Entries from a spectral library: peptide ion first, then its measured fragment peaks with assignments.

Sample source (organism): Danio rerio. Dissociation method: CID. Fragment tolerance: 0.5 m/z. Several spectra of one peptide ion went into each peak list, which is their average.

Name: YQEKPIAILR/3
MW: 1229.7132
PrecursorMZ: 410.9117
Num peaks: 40
136.20 17 Y immonium
175.00 7 y1+
181.00 14
201.20 7 y3++
222.00 10
240.00 23
275.00 19
288.20 26 y2+
292.00 31 b2+
341.80 27 y6++
342.60 7
366.20 25
366.80 17
372.00 7
380.20 32 b6++
388.80 8
393.00 7
399.60 43
400.80 8
401.40 34 y3+
402.40 10 y3+ M+1
405.20 91 p-H2O+++
406.40 10
406.80 7 b7-H2O++
440.40 11
461.40 100
461.80 42
462.40 8
470.40 54 y8++
470.80 30
472.40 54 y4+
473.40 20 y4+ M+1
474.40 9
474.80 11
525.40 33
526.00 68
526.40 52
526.80 13
682.60 47 y6+
683.60 16 y6+ M+1
Estimated probability: 0.99

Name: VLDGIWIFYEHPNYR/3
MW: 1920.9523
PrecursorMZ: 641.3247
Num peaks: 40
185.00 2 a2+
185.80 2
213.00 3 b2+
328.00 2 b3+
343.60 2 y5++
385.20 2 b4+
453.40 2
470.20 3
471.20 2
480.20 2
489.60 5 y7++
498.20 5 b5+
499.20 2 b5+ M+1
549.20 2 y4+
563.20 5 y8++
563.80 3
564.40 2
619.80 6 y9++
620.40 5
621.40 2
633.60 4
635.40 10 p-H2O+++
666.20 2
684.20 2
686.20 2 y5+
712.80 32 y10++
715.60 2
769.40 3
769.80 4
770.40 3
797.80 10 y12++
798.20 10
799.40 3
800.40 2
846.40 2
846.80 3
847.40 2
855.60 100 y13++
912.00 5 y14++
912.40 5
Estimated probability: 0.99

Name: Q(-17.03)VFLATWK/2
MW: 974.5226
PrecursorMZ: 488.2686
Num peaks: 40
332.80 21
358.00 8 b3+
434.20 91 y3+
435.00 23
435.80 14
436.20 12
443.20 22
444.00 14
445.20 8
457.60 8
468.40 8
469.00 8
469.60 10
470.60 10
471.00 39
471.40 70 b4+
472.20 22 b4+ M+1
472.80 13
475.20 11
479.00 47
479.40 68 p-H2O++
479.80 38
480.40 25
481.00 10
482.00 15
486.00 54
505.00 55
505.40 100 y4+
506.00 35
506.40 26
507.20 10
515.40 9
542.20 45 b5+
543.00 21
566.60 11
572.00 8
573.40 9
618.40 16 y5+
643.20 9 b6+
845.60 8
Estimated probability: 0.85

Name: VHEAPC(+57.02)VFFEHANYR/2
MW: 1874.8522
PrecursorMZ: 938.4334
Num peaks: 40
366.00 37 b3+
437.00 25 b4+
523.00 17 y4+
660.20 44 y5+
661.20 18 y5+ M+1
720.20 25 y11++
720.60 27
755.60 24 y12++
756.20 23
756.80 19
789.20 26 y6+
793.20 25 b7+
811.20 28 y13-H2O++
811.60 31
812.20 23
819.60 17
820.20 39
820.60 41 y13++
821.20 19
888.60 16
889.00 18 y14++
889.60 21
920.80 17
921.20 21
929.60 34 p-H2O++
930.20 36 p-NH3++
936.20 36 y7+
1083.40 31 y8+
1084.40 21 y8+ M+1
1087.20 16
1216.40 23 b10+
1217.20 16
1439.40 100 y11+
1440.40 79 y11+ M+1
1441.40 39
1442.40 18
1510.60 33 y12+
1511.40 36 y12+ M+1
1512.60 20
1639.60 17 y13+
Estimated probability: 0.99

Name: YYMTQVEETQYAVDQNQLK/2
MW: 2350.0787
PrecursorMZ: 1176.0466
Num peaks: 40
502.40 26 y4+
613.40 25 y5-NH3+
630.40 30 y5+
745.40 100 y6+
746.40 56 y6+ M+1
844.60 42 y7+
845.60 24 y7+ M+1
915.60 78 y8+ or b7+
916.40 35
1026.40 20 b8-H2O+
1078.60 48 y9+
1079.60 41 y9+ M+1
1080.60 19
1094.00 19
1111.40 22
1127.40 33
1130.60 22
1145.60 16 b9+
1167.00 35 p-H2O++
1167.60 40
1168.20 20
1168.60 21
1178.60 47
1189.60 17 y10-NH3+
1190.60 16 y10-NH3+ M+1
1206.80 16 y10+
1273.80 23 b10+
1307.80 48 y11+
1308.60 19
1419.80 19 y12-NH3+ or b11-NH3+
1436.80 30 y12+ or b11+
1437.60 19
1490.80 16 b12-NH3+
1507.80 18 b12+
1565.80 26 y13+
1566.80 29 y13+ M+1
1589.00 19
1606.80 36 b13+
1607.80 25 b13+ M+1
1665.00 22 y14+
Estimated probability: 0.99

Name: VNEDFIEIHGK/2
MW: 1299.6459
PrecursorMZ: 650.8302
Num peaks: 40
341.20 50 y3+
454.20 38 y4+
458.00 36
535.20 46
543.60 31
544.00 33
544.80 40
583.40 100 y5+
584.20 38
601.00 81
601.80 37
602.40 37
605.20 40 b5+
605.60 42
609.80 31
616.80 35
632.00 49
633.40 33
633.80 34
640.80 48
642.00 82 p-H2O++
642.40 70
643.40 35
643.80 35
645.40 38
646.40 44
696.40 79 y6+
697.40 38 y6+ M+1
718.20 37
830.40 32
843.60 85 y7+
844.60 37 y7+ M+1
847.20 30
958.20 64
958.60 54 y8+
959.60 34 y8+ M+1
960.40 33
1087.60 55 y9+
1088.40 44 y9+ M+1
1097.60 37 b9+
Estimated probability: 0.99